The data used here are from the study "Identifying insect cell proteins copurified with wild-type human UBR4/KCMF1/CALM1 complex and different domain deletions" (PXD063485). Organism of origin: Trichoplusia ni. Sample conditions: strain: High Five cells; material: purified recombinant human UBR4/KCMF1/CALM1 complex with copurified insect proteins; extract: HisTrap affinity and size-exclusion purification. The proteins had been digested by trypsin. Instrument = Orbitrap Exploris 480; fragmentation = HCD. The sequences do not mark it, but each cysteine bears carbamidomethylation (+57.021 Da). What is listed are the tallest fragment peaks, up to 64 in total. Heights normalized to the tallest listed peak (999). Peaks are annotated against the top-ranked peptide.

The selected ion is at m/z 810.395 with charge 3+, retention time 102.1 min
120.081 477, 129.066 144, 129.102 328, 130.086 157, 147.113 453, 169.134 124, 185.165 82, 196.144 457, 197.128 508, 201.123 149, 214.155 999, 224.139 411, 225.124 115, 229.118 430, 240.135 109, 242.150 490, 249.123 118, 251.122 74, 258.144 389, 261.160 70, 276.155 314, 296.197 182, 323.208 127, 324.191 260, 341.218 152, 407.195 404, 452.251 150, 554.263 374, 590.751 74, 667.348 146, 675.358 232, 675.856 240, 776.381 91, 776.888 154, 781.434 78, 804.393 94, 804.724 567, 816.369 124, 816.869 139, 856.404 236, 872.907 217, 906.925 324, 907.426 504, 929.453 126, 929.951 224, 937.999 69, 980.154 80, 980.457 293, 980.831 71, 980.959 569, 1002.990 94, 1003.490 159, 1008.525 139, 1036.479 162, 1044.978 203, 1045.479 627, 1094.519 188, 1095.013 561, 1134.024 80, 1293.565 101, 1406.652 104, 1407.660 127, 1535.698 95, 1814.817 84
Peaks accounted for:
- y(1)+, 147.113
- y(2)+, 276.155
- y(3)+, 407.195
- y(4)+, 554.263
- y(5)+, 667.348
- y(8)+, 1008.525
- y(11)++, 675.358
- y(13)++, 776.381
- y(14)++, 856.404
- y(15)++, 906.925
- y(16)++, 980.457
- y(17)++, 1044.978
- y(18)++, 1094.519
- b(2)+, 242.150
- b(3)+, 341.218
- y(1)-H2O+, 129.102
- y(1)-NH3+, 130.086
- y(2)-H2O+, 258.144
- b(2)-H2O+, 224.139
- b(2)-NH3+, 225.124
- b(3)-H2O+, 323.208
- b(3)-NH3+, 324.191
- b(4)-H2O+, 452.251
- b(14)-H2O++, 816.369
- b(15)-H2O++, 872.907
- b(16)-H2O++, 929.453
- b(16)-NH3++, 929.951
- b(17)-H2O++, 1002.990
- a(2)+, 214.155
- p-H2O+++, 804.393
- p-NH3+++, 804.724
- internal VE-CO, 201.123
- internal VE, 229.118
- internal FT, 249.123
- internal LF, 261.160
- immonium F, 120.081
- y(11)++ M+1, 675.856
- y(13)++ M+1, 776.888
- b(14)-H2O++ M+1, 816.869
- y(15)++ M+1, 907.426
- y(16)++ M+1, 980.959
- b(17)-H2O++ M+1, 1003.490
Candidate: QLVEFTCSDGRQPMLLFMEK (0.99)
Calculated monoisotopic mass: 2428.1589 Da; Explained intensity: 74%; Bonds covered: 13 of 19; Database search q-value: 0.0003